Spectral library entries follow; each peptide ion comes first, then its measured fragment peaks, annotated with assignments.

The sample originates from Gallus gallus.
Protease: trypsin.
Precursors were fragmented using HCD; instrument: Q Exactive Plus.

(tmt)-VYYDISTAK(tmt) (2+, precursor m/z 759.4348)
110.071|7
120.080|4
136.075|9 imm. Y
175.118|7
175.156|8
188.160|8
229.167|4
230.170|100 whole tag
230.193|4
248.180|17
299.061|7
301.244|24 a1
329.237|35 b1
343.251|4
376.275|37 y1
442.158|5 int YYD
447.308|11 y2
492.300|18 b2
531.299|6
548.358|11 y3
635.393|19 y4
655.363|8 b3
660.337|13
726.370|6
726.704|4
748.478|18 y5
750.423|7 parent-H2O++
770.261|4
770.390|41 b4
863.503|11 y6
883.474|8 b5
952.500|4 b6-H2O
970.503|6 b6
1026.559|8 y7
1142.589|4 b8
1189.624|23 y8
1288.676|5
1359.731|14
1360.730|31
1362.736|23
Reliability: 0.99

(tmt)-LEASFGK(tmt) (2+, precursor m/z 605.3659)
102.350|4
110.072|8
114.525|5
116.958|5
120.081|10 imm. F
123.621|4
176.159|10
188.160|5
193.875|4
230.170|100 whole tag
248.180|5
307.404|4
313.242|4
315.257|26 a1
343.253|36 b1
376.275|15 y1
433.296|30 y2
444.301|8 a2
447.310|7
472.297|43 b2
474.982|5
543.336|23 b3
580.366|20 y3
602.366|6 a4
630.358|23 b4
667.396|27 y4
738.435|37 y5
749.441|6 a5
777.432|14 b5
834.453|9 b6
849.464|6 y6-H2O
852.462|6
867.477|32 y6
980.559|25
1022.541|5
1035.569|6
1051.602|44
1052.596|94
Reliability: 0.99

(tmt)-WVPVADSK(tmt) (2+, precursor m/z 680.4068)
120.080|3
136.075|3
169.133|4 int VP-CO
175.156|8
176.159|10
188.159|7
197.128|5 int VP
229.165|4
230.170|81 whole tag
230.193|4
349.243|3
376.274|15 y1
377.237|4
383.189|4 int PVAD
388.254|21 a1
415.256|4
416.248|84 b1
462.314|3
463.307|48 y2
487.321|22 a2
490.315|3
515.317|61 b2
542.347|3
578.333|10 y3
616.310|3
616.394|39
648.391|17
649.369|17 y4
689.368|4
711.434|4 b4
748.435|5 y5
827.473|4 y6-H2O
844.479|4
845.492|100 y6
897.499|13 b6
944.555|18 y7
1074.640|5
1130.620|6
1201.683|8
1202.669|14
Reliability: 0.99

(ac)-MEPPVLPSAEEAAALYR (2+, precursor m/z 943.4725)
102.055|4 imm. E
136.076|4 imm. Y
146.063|3 a1
167.117|4 int PP-CO
169.133|27 int PV-CO
174.058|9 b1
175.119|11 y1
195.113|11 int PP
197.128|18 int PV
227.103|4 int EP
238.118|3
266.186|23
294.180|45 int PPV
303.101|8 b2
310.212|8 int PVL
377.218|4
379.270|17
385.170|3 int PSAE
400.152|8 b3
405.213|3
407.264|34 int PPVL
451.269|4 y3
585.247|3 int PSAEEA
589.294|5 y11++
656.295|3
664.381|11 y6
727.323|5
792.424|12 y15++
792.922|18 y15++ 13C
922.454|4 y8
1080.519|5 y10
1081.518|6 y10 13C
1159.564|4 y11-H2O
1177.315|3
1177.582|100 y11
1290.666|16 y12
1389.715|3
1390.735|5
1486.783|10 y14
1584.804|4
Reliability: 0.99

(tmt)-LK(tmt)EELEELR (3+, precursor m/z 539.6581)
102.055|13 imm. E
110.071|11
120.080|13
136.076|28
158.092|12 y1-NH3
175.118|42 y1
230.170|100 whole tag
248.180|20
288.202|53 y2
301.197|10
343.254|10 b1
345.196|47
376.275|58
415.281|11 b3++
458.280|24
473.327|42
475.271|11
479.802|30 b4++
504.337|13
536.342|18 b5++
600.863|42 b6++
601.375|21
602.389|10
605.345|20
620.396|29
622.340|17
637.861|11 y8++
651.392|15
665.384|56 b7++
721.918|12 b8++
729.921|19
730.421|42
730.921|50
731.422|55
733.479|19
785.410|12
919.545|14
920.551|32
921.554|39
1306.724|10
Reliability: 0.99

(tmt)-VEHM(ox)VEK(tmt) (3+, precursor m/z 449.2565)
110.071|100 imm. H
155.118|13
185.092|4
213.086|7
219.115|8
220.645|5
230.170|41 whole tag
248.180|16
275.171|5
284.175|37
298.173|87 b3++
301.242|8 a1
325.694|5
329.238|17 b1
331.218|8
339.691|38
340.681|9
344.214|5
362.221|8
371.691|23 b4++
375.229|11
376.275|40 y1
427.923|36 parent-CH4SO+++
430.285|11 a2
430.783|11
457.280|5
458.280|96 b2
466.303|6
468.278|14
487.307|14 y2-H2O
504.318|4
505.317|77 y2
509.819|7
558.344|15
567.346|14 a3
595.339|45 b3
604.385|46 y3
614.369|9
678.375|5 b4-CH4SO
687.422|22 y4-CH4SO
Reliability: 0.99